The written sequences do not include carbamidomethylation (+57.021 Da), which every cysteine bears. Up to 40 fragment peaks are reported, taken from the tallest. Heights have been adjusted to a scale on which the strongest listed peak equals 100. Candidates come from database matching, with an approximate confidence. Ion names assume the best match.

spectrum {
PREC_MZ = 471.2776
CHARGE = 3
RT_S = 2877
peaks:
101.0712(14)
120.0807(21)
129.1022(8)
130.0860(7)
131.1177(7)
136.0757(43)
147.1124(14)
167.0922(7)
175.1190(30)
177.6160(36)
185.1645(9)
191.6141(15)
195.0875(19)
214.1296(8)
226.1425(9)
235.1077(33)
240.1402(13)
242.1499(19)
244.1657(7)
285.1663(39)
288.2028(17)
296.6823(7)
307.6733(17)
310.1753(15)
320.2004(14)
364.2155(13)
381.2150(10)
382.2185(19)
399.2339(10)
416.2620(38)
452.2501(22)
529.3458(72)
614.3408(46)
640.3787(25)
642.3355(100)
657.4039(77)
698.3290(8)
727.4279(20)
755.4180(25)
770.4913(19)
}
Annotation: 101.07 -> imm. Q, 136.08 -> imm. Y, 175.12 -> y1, 191.61 -> b4++, 214.13 -> b2, 240.14 -> b5++, 242.15 -> LQ internal, 285.17 -> b3, 288.20 -> y2, 382.22 -> b4, 399.23 -> y3-NH3, 416.26 -> y3, 529.35 -> y4, 614.34 -> a6, 640.38 -> y5-NH3, 642.34 -> b6, 657.40 -> y5, 727.43 -> a7, 755.42 -> b7, 770.49 -> y6
Top hit: GRAPPYLQLQLR
Conf.: 0.99
Modifications: none
Theoretical neutral mass: 1410.8096 Da
Precursor mass error: +1.0 ppm
Backbone bonds with an ion: 10 of 11
Order taken from the database: G1-R2

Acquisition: Species of origin: Felis catus. For digestion, trypsin was used. These are HCD spectra acquired on Q Exactive.